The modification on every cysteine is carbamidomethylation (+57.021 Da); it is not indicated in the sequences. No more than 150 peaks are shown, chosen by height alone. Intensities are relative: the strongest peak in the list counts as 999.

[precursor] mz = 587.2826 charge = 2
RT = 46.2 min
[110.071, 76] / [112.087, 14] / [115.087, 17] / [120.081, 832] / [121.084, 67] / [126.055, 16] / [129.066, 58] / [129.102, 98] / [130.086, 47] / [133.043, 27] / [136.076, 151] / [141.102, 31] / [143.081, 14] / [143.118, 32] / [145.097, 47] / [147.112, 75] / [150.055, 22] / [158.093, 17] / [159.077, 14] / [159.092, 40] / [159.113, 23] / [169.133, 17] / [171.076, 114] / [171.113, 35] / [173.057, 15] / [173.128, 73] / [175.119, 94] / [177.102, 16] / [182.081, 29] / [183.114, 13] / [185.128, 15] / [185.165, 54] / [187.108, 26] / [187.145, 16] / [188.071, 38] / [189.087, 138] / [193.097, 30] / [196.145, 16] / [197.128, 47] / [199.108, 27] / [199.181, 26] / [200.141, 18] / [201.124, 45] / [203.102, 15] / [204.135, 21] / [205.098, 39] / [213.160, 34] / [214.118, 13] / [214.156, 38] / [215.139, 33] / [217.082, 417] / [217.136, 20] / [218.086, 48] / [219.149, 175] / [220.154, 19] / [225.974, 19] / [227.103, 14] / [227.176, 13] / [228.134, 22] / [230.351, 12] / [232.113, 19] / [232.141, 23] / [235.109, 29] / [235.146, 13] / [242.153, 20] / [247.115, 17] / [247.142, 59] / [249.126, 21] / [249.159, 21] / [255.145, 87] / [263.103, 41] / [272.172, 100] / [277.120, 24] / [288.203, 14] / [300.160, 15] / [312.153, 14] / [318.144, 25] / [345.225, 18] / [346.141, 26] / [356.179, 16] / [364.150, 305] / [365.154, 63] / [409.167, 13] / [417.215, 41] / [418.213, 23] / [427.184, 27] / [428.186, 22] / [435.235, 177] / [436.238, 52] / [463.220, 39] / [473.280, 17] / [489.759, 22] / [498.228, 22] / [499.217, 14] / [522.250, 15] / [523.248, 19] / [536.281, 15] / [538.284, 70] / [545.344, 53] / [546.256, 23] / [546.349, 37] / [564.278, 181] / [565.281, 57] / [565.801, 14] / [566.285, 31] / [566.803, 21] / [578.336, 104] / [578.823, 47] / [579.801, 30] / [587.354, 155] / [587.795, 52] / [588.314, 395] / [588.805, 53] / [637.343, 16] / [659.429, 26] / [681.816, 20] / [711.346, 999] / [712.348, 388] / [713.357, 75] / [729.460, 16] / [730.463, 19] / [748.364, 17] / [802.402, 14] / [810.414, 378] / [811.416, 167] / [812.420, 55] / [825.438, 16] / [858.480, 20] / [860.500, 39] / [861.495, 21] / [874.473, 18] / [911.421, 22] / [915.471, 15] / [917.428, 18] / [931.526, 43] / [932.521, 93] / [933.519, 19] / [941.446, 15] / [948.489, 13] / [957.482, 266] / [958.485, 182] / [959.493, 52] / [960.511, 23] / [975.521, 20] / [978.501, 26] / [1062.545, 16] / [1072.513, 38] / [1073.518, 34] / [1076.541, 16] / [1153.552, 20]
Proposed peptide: TDFVFEYPR, probability 99%
Modified residues: none; Elemental formula: C56H76N12O16; Theoretical neutral mass: 1172.5502 Da; Bond coverage: 8 of 8; Residues the ladder does not order: none
Peak annotations:
imm R-NH3: 112.087
imm F: 120.081
imm F+i: 121.084
imm Y: 136.076
y1-NH3: 158.093
y1: 175.119
a2: 189.087
b2: 217.082
b2+i: 218.086
internal-DF-CO: 235.109
y2-NH3: 255.145
internal-DF: 263.103
y2: 272.172
internal-FE: 277.120
b3-H2O: 346.141
y5(2+): 356.179
b3: 364.150
b3+i: 365.154
y3-NH3: 418.213
y3: 435.235
y3+i: 436.238
b4: 463.220
y4: 564.278
y4+i: 565.281
y4+2i: 566.285
y5: 711.346
y5+i: 712.348
y5+2i: 713.357
y6: 810.414
y6+i: 811.416
y6+2i: 812.420
y7: 957.482
y7+i: 958.485
y7+2i: 959.493
y8: 1072.513
y8+i: 1073.518

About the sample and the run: organism=Scophthalmus maximus. The sample: material: liver lipid droplets; time: 48 hours post-injection; treatment: PBS injection (control). The digesting enzyme was trypsin. Fragmentation by HCD; spectra measured on Q Exactive HF.